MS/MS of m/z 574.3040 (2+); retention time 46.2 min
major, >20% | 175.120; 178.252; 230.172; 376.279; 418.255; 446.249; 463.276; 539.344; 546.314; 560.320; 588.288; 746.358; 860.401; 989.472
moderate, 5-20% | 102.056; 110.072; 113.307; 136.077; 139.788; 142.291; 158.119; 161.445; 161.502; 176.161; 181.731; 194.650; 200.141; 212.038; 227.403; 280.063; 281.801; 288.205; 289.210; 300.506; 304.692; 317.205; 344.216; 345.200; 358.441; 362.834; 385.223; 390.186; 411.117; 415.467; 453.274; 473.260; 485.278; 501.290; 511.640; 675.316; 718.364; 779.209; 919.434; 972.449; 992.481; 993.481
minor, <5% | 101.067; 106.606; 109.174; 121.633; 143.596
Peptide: [+229.1629]-NEDSANLR (99%)
Modified residues: a TMT 6/10/11-plex tag on the N-terminus
Chemical formula: C43[13C]4H79N14[15N]O18
Mass error: +8.9 ppm
Share of listed intensity explained: 27%
Bond coverage: 7 of 7
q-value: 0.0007
Organism: Desulfitobacterium hafniense
Neutral mass: 1146.593 Da
Stretches of unproven order: none
Fragment assignments:
ion	m/z
imm. E	102.056
y1	175.120
intact tag	230.172
y2	288.205
b1	344.216
y3-NH3	385.223
b2	473.260
y5	560.320
b3	588.288
b4	675.316
a5	718.364
b5	746.358
b6	860.401

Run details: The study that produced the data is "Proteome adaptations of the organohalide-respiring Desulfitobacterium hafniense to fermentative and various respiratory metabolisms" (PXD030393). The sample derives from Desulfitobacterium hafniense DCB-2. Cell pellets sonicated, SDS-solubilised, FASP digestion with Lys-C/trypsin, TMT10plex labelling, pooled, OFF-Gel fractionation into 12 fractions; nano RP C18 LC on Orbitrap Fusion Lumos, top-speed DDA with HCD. Sample details: strain: DCB-2; material: cells; extract: OFF-Gel peptide fraction; fraction: 01. Digestion protease: trypsin. The instrument in this experiment was Orbitrap Fusion Lumos; ions were fragmented by HCD.